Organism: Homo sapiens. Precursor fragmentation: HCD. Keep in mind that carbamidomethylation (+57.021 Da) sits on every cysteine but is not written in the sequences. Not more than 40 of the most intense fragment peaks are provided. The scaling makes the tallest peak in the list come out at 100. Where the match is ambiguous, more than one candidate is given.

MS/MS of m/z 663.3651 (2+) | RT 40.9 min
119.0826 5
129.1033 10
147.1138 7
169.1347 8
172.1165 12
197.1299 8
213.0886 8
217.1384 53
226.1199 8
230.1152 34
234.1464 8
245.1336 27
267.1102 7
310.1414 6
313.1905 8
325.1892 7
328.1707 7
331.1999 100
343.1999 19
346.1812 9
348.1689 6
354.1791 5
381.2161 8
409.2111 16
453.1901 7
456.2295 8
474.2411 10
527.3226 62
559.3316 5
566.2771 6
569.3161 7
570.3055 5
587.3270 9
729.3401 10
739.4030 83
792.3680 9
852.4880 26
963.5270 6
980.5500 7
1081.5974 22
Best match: MLTQLPDPVPSK
ID confidence: almost certain
Modifications: none | Elemental formula: C59H100N14O18S | Error: +7.2 ppm | Matched intensity: 89% | Bonds covered: 8 of 11 | Protein: tRNA wybutosine-synthesizing protein 2 homolog (TRMT12, Q53H54) | Observed mass: 1324.716 Da | Order not fixed by the main ion series: M1-L2, P6-D7, P8-V9
Annotation: 331.1999 is y(3), 739.4030 is y(7), 527.3226 is y(5), 217.1384 is a(2), 230.1152 is internal TQ, 245.1336 is b(2), 852.4880 is y(8), 1081.5974 is y(10), 343.1999 is internal LTQ, 409.2111 is internal PDPV, 474.2411 is b(4), 129.1033 is y(1)-H2O, 346.1812 is b(3), 587.3270 is b(5), 456.2295 is b(4)-H2O, 234.1464 is y(2), 313.1905 is y(3)-H2O, 381.2161 is internal PVPS, 213.0886 is internal PD, 169.1347 is internal PV-CO, 197.1299 is internal PV, 147.1138 is y(1), 569.3161 is b(5)-H2O, 325.1892 is internal LTQ-H2O, 980.5500 is y(9), 328.1707 is b(3)-H2O, 310.1414 is internal PDP, 963.5270 is y(9)-NH3, 559.3316 is a(5), 570.3055 is b(5)-NH3